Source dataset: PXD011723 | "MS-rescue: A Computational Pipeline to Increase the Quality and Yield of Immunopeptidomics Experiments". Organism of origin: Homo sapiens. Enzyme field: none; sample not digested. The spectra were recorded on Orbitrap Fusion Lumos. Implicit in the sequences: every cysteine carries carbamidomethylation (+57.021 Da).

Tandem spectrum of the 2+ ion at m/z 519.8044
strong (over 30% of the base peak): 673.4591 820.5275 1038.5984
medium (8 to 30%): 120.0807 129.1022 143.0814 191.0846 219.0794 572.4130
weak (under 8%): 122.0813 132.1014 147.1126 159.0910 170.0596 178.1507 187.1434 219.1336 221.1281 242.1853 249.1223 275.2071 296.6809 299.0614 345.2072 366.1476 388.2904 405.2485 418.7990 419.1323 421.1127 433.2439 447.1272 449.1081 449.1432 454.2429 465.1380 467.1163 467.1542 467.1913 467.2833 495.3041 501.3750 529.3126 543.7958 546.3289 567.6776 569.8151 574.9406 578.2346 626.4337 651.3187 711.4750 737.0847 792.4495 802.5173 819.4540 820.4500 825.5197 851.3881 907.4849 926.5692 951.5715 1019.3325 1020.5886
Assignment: SMFTAILKK
Assignment confidence: very high, 99%
Matched intensity: 71%
Assignments: F immonium 120.08 | y1-18 129.10 | y1 147.11 | a2 191.08 | b2 219.08 | int(FT-28) 221.13 | int(LK) 242.19 | int(FT) 249.12 | y2 275.21 | b3 366.15 | y3 388.29 | int(FTAI) 433.24 | b4 467.19 | y8-18^2+ 467.28 | y4 501.38 | y5 572.41 | b6 651.32 | y6 673.46 | y7-18 802.52 | y7 820.53 | y8 951.57 | precursor 1038.60